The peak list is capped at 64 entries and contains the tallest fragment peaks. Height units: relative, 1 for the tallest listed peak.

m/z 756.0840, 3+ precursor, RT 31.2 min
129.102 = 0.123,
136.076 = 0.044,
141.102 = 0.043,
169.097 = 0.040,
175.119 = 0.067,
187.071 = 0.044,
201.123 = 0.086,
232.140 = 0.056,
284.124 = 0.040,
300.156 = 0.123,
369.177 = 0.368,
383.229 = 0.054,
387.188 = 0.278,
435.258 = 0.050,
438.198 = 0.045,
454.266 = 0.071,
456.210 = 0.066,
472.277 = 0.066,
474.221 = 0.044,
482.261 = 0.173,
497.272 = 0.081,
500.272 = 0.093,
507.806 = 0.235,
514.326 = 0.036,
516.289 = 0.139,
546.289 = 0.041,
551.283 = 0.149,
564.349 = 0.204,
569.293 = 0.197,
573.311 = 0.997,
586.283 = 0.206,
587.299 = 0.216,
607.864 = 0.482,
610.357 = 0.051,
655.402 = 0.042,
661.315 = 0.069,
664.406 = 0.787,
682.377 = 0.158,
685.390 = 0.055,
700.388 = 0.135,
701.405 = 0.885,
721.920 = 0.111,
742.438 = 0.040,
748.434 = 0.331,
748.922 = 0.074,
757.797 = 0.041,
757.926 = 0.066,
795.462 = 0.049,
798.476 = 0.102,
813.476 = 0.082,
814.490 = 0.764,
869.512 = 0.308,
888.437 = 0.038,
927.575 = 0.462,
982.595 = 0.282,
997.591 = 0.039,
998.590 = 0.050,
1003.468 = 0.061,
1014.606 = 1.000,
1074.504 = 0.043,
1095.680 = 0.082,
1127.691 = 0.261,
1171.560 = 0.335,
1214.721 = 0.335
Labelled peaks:
- 546.289: y5
- 661.315: y6
- 888.437: y8
- 1003.468: y9
- 1074.504: y10
- 1171.560: y11
- 586.283: y11 2+
- 685.390: b7
- 798.476: b8
- 869.512: b9
- 435.258: b9 2+
- 982.595: b10
- 1095.680: b11
- 129.102: y1-H2O
- 610.357: b6-H2O
Possible sequences:
1) KILADSGIAIIPADNLDEAAQK 90%
Share of listed intensity explained: 15% | Source protein: Succinate--CoA ligase [ADP-forming] subunit beta (sucC, B2UMH5) | Protein positions: 366-387 | Measured neutral mass: 2265.230 Da | Residues whose order the peaks leave open: K1-G7, N15-L16, E18-K22

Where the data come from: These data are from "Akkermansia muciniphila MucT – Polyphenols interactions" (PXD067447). Taxon: Akkermansia muciniphila ATCC BAA-835. Recorded for this sample: strain: MucT (ATCC BAA-835); material: cells; medium: basal medium; treatment: vehicle control; time: 21 h. Proteolysis: trypsin. The instrument in this experiment was Orbitrap Exploris 480; ions were fragmented by HCD.